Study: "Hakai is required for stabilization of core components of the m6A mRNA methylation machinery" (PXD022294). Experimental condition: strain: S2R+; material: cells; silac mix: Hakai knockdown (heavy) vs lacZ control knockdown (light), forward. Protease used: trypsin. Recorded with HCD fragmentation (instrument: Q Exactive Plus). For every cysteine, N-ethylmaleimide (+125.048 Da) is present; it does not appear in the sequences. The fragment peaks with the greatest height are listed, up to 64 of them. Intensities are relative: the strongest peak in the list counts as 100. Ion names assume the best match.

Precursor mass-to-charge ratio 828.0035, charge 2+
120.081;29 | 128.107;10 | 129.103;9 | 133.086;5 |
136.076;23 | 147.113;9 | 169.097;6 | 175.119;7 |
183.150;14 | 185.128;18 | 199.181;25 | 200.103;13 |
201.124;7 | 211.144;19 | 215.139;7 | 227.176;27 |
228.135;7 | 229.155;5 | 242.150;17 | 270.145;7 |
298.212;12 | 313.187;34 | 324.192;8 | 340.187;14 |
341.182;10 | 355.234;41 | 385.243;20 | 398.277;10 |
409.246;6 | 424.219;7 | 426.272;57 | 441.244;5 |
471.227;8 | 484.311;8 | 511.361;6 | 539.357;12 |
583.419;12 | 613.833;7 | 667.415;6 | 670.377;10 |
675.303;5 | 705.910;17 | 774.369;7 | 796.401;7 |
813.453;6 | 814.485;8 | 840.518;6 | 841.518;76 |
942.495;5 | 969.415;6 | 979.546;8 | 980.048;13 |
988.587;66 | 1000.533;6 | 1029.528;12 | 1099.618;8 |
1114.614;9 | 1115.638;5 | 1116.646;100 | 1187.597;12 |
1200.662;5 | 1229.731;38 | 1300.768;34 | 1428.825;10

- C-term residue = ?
  Arginine, symbol R.

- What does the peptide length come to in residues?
  Number of residues: 14.

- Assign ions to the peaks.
  185.128 (y1 +R(+10)) | 298.212 (y2 +L) | 385.243 (y3 +S) | 484.311 (y4 +V) | 841.518 (y7 +PFL) | 988.587 (y8 +F) | 1116.646 (y9 +Q) | 1229.731 (y10 +I) | 1300.768 (y11 +A) | 1428.825 (y12 +Q) | 227.176 (b2 +IL) | 355.234 (b3 +Q) | 426.272 (b4 +A) | 539.357 (b5 +I) | 667.415 (b6 +Q) | 814.485 (b7 +F) | 1099.618 (y9-NH3) | 705.910 (y12-H2O++) | 409.246 (b4-NH3) | 199.181 (a2) | 398.277 (a4) | 511.361 (a5) | 200.103 (QA internal) | 201.124 (SL internal) | 242.150 (LQ internal) | 313.187 (LQA internal) | 441.244 (QAIQ internal) | 120.081 (imm. F)

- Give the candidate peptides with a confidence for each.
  {"ILQAIQFPFLVSLR(+10)": "near certain"}

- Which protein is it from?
  cAMP-dependent protein kinase catalytic subunit 1 (Pka-C1, P12370), residues 97 to 110.

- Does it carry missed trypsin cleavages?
  Count: 0.